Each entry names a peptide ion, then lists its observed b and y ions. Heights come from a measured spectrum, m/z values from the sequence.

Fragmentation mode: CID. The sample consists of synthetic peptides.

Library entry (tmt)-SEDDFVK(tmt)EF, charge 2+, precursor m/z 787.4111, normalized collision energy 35
317.202 8% <b1>
446.245 14% <b2>
507.279 7% <y6^2+>
561.272 63% <b3>
640.350 89% <b7^2+>
652.387 27% <y3>
676.299 100% <b4>
704.872 75% <b8^2+>
751.455 19% <y4>
823.367 15% <b5>
898.524 80% <y5>
922.436 20% <b6>
1013.551 62% <y6>
1128.578 14% <y7>
1257.620 7% <y8>

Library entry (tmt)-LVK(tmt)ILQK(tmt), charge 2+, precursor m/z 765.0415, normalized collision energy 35
343.254 69% <b1>
376.276 89% <y1>
442.323 42% <b2>
456.836 16% <b4^2+>
504.334 81% <y2>
513.378 34% <b5^2+>
544.384 34% <y5^2+>
577.407 35% <b6^2+>
593.918 89% <y6^2+>
617.418 84% <y3>
730.502 82% <y4>
799.581 83% <b3>
912.665 85% <b4>
1025.749 75% <b5>
1087.760 75% <y5>
1153.807 100% <b6>
1186.829 58% <y6>

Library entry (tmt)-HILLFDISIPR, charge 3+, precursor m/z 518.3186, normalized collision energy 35
175.119 5% <y1>
272.172 21% <y2>
293.190 2% <y5^2+>
297.202 14% <b3^2+>
353.744 40% <b4^2+>
367.229 6% <b1>
385.256 41% <y3>
424.237 9% <y7^2+>
427.279 21% <b5^2+>
472.288 82% <y4>
480.313 24% <b2>
484.792 100% <b6^2+>
537.321 5% <y9^2+>
541.334 59% <b7^2+>
584.850 41% <b8^2+>
585.372 52% <y5>
593.397 24% <b3>
641.392 6% <b9^2+>
689.918 2% <b10^2+>
700.399 16% <y6>
706.481 21% <b4>
847.467 12% <y7>
853.550 5% <b5>
960.551 6% <y8>
968.577 6% <b6>

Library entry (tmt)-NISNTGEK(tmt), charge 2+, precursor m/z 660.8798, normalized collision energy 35
344.213 62% <b1>
376.276 62% <y1>
389.219 2% <y5^2+>
432.735 2% <y6^2+>
457.297 47% <b2>
489.277 6% <y7^2+>
505.318 10% <y2>
544.329 25% <b3>
562.340 39% <y3>
759.420 18% <b5>
777.430 30% <y5>
816.441 8% <b6>
864.462 100% <y6>
945.484 40% <b7>
977.547 39% <y7>

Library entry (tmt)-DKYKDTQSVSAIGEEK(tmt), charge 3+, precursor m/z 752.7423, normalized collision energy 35
317.684 1% <y3^2+>
345.197 9% <b1>
346.195 2% <y4^2+>
376.276 29% <y1>
382.729 1% <b4^2+>
402.737 2% <y5^2+>
438.255 2% <y6^2+>
440.242 2% <b5^2+>
473.292 12% <b2>
490.766 57% <b6^2+>
505.318 28% <y2>
531.306 4% <y8^2+>
554.795 17% <b7^2+>
574.822 13% <y9^2+>
598.311 22% <b8^2+>
634.361 22% <y3>
636.355 20% <b3>
638.851 14% <y10^2+>
647.846 39% <b9^2+>
689.375 44% <y11^2+>
691.382 100% <y4>
726.880 79% <b11^2+>
746.888 12% <y12^2+>
764.450 3% <b4>
783.422 44% <b12^2+>
804.466 30% <y5>
810.936 4% <y13^2+>
811.933 13% <b13^2+>
875.504 18% <y6>
876.454 28% <b14^2+>
879.477 3% <b5>
892.467 4% <y14^2+>
940.976 9% <b15^2+>
956.515 16% <y15^2+>
962.536 26% <y7>
980.525 10% <b6>
1061.604 3% <y8>
1148.636 5% <y9>
1195.616 1% <b8>
1276.695 13% <y10>

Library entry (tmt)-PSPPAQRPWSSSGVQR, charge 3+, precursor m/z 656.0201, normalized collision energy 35
230.137 34% <y4^2+>
303.178 4% <y2>
327.223 1% <b1>
360.685 4% <y7^2+>
402.246 3% <y3>
414.255 18% <b2>
459.267 4% <y4>
482.282 43% <b7^2+>
502.251 7% <y9^2+>
511.308 3% <b3>
530.809 4% <b8^2+>
546.299 6% <y5>
580.302 7% <y10^2+>
608.361 7% <b4>
623.848 100% <b9^2+>
633.331 13% <y6>
644.331 18% <y11^2+>
667.364 4% <b10^2+>
679.398 12% <b5>
710.880 3% <b11^2+>
720.363 12% <y7>
728.376 12% <y13^2+>
754.396 6% <b12^2+>
776.903 55% <y14^2+>
782.907 39% <b13^2+>
807.456 10% <b6>
820.419 13% <y15^2+>
832.441 37% <b14^2+>
896.471 67% <b15^2+>
906.443 52% <y8>
963.557 3% <b7>
1003.496 40% <y9>

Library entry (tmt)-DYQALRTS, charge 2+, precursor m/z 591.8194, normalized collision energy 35
207.098 2% <y2>
345.197 49% <b1>
363.199 5% <y3>
476.283 7% <y4>
488.774 100% <b6^2+>
508.260 14% <b2>
539.298 33% <b7^2+>
547.320 16% <y5>
636.319 28% <b3>
675.378 8% <y6>
707.356 59% <b4>
820.440 47% <b5>
838.442 81% <y7>

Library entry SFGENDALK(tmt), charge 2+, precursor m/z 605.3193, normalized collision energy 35
235.108 5% <b2>
292.129 3% <b3>
376.276 100% <y1>
395.237 2% <y5^2+>
421.172 6% <b4>
459.758 1% <y6^2+>
488.269 18% <y7^2+>
489.360 66% <y2>
535.215 5% <b5>
560.397 33% <y3>
561.803 11% <y8^2+>
650.242 16% <b6>
675.424 19% <y4>
721.279 11% <b7>
789.467 24% <y5>
834.363 17% <b8>
918.509 2% <y6>
975.531 12% <y7>

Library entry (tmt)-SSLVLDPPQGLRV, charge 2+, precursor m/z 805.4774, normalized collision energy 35
517.318 2% <b3>
616.387 3% <b4>
729.471 2% <b5>
746.938 2% <b12^2+>
766.457 100% <y7>
844.498 94% <b6>

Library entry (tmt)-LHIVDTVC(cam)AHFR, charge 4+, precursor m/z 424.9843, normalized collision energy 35
175.119 3% <y1>
230.127 7% <y3^2+>
240.660 12% <b2^2+>
265.645 1% <y4^2+>
297.202 33% <b3^2+>
322.187 10% <y2>
343.254 7% <b1>
345.661 6% <y5^2+>
346.736 24% <b4^2+>
368.847 7% <y9^3+>
395.195 12% <y6^2+>
404.250 14% <b5^2+>
406.541 32% <y10^3+>
445.719 36% <y7^2+>
452.228 3% <y11^3+>
454.774 12% <b6^2+>
459.246 16% <y3>
480.313 87% <b2>
503.232 93% <y8^2+>
504.308 17% <b7^2+>
508.273 2% <b11^3+>
530.283 11% <y4>
552.766 100% <y9^2+>
584.323 4% <b8^2+>
593.397 7% <b3>
609.308 10% <y10^2+>
690.314 16% <y5>
692.466 4% <b4>
789.382 2% <y6>
890.430 1% <y7>

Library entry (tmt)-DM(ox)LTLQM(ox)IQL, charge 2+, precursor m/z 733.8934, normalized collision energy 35
260.160 24% <y2>
345.197 4% <b1>
373.245 8% <y3>
492.233 4% <b2>
520.280 20% <y4>
605.317 31% <b3>
648.339 31% <y5>
706.364 43% <b4>
761.423 12% <y6>
819.448 55% <b5>
862.470 12% <y7>
947.507 55% <b6>
975.554 2% <y8>
1094.542 47% <b7>
1207.626 100% <b8>